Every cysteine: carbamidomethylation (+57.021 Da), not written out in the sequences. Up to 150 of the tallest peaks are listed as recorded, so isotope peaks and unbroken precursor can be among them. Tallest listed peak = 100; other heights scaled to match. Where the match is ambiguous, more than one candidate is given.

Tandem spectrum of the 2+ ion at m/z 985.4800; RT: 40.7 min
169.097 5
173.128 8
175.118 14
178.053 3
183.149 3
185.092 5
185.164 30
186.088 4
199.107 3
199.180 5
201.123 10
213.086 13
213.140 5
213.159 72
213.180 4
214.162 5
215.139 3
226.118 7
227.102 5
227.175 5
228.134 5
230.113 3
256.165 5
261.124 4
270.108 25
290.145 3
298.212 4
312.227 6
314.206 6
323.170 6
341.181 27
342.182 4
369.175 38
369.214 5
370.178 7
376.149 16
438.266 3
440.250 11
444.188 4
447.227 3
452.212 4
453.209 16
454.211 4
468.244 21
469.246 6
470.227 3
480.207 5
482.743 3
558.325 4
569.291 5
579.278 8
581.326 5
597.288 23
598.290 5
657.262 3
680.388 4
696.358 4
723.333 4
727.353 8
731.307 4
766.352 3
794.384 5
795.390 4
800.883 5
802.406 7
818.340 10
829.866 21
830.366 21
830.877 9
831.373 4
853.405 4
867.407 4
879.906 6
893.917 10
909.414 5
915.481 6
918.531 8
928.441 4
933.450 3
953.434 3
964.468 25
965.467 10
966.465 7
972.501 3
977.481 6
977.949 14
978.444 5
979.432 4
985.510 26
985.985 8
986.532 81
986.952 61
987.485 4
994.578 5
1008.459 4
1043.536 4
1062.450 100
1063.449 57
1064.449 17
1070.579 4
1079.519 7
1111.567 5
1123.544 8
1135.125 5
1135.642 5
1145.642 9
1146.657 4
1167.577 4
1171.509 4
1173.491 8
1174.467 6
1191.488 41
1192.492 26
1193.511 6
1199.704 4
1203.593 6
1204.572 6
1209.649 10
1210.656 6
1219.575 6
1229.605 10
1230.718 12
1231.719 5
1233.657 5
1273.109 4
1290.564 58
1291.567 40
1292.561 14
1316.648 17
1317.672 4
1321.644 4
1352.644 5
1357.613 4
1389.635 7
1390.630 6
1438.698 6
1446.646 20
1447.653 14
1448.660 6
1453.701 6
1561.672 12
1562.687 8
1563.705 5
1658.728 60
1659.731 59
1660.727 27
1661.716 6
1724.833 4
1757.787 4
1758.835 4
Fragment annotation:
y1 +R 175.118
y2 +D 290.145
y3 +Y 453.209
y8 1062.450
y9 +E 1191.488
y10 +V 1290.564
y11 +V 1389.635
y12 +G 1446.646
y13 +D 1561.672
y14 +P 1658.728
y14++ 829.866
y15 +V 1757.787
b2 +VL 213.159
b3 +V 312.227
b6 +PDG 581.326
b7 +V 680.388
y9-H2O 1173.491
y9-NH3 1174.467
a2 185.164
internal-PD-CO 185.092
internal-EP-CO 199.107
internal-PD 213.086
internal-EP 227.102
internal-GVV 256.165
internal-PDG 270.108
internal-VPDG 369.175
internal-PDGVV 468.244
internal-PDGVVE 597.288
b2 iso1 214.162
internal-VPDG iso1 370.178
y3 iso1 454.211
internal-PDGVV iso1 469.246
internal-PDGVVE iso1 598.290
y14++ iso1 830.366
y8 iso1 1063.449
y8 iso2 1064.449
y9 iso1 1192.492
y10 iso1 1291.567
y10 iso2 1292.561
y11 iso1 1390.630
y12 iso1 1447.653
y12 iso2 1448.660
y13 iso1 1562.687
y14 iso1 1659.731
y14 iso2 1660.727
Suggested sequence: VLVPDGVVEPFSYDYDR (prob. 0.99)
Modified residues: none; Precursor mass error: -0.7 ppm; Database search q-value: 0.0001; Precursor neutral mass: 1968.945 Da

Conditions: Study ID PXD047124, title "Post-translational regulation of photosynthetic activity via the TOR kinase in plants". Organism: Nicotiana benthamiana. Recorded for this sample: material: leaf; treatment: biotin labelling; extract: streptavidin enrichment of biotinylated proteins. Protease for the digest: trypsin. Mass spectrometer Q Exactive, fragmentation HCD.